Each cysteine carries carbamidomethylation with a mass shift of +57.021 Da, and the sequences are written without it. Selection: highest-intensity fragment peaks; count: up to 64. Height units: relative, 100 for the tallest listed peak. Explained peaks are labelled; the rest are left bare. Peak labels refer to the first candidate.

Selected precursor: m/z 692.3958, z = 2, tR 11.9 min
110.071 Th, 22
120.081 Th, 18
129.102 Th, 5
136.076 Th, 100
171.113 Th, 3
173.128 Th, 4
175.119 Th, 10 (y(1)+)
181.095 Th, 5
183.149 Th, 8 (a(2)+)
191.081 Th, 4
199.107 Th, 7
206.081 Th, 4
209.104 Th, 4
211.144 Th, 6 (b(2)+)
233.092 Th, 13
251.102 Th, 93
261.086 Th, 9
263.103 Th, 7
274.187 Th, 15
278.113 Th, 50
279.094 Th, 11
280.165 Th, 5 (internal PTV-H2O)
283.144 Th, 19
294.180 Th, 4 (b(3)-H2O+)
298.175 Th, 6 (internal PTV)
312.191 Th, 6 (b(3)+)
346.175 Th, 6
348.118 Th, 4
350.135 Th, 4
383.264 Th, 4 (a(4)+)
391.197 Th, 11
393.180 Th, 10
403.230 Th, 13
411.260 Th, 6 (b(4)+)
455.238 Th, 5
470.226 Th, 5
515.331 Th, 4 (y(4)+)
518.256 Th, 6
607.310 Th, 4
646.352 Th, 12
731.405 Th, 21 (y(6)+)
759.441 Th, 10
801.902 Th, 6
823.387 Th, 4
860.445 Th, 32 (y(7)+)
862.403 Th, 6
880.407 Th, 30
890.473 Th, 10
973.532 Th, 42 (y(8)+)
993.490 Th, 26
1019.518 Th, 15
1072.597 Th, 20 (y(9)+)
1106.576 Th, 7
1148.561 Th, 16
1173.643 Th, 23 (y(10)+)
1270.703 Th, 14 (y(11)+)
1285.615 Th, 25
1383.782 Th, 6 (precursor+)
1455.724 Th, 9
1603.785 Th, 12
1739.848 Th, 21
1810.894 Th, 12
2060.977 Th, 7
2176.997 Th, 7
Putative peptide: LPTVLESELVQR
Match confidence: firm
PTMs: none; Monoisotopic mass: 1382.7769 Da; Mass error: +0.1 ppm; Explained intensity: 24%

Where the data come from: Cell lysates digested, peptides fractionated into many fractions (possibly stable isotope labelled), analysed by LC-MS/MS on an Orbitrap Fusion Lumos; reanalysed with MaxQuant. Experimental condition: material: cells. Peptides were generated by digestion with trypsin. The mass spectrometer used for acquisition was Orbitrap Fusion Lumos.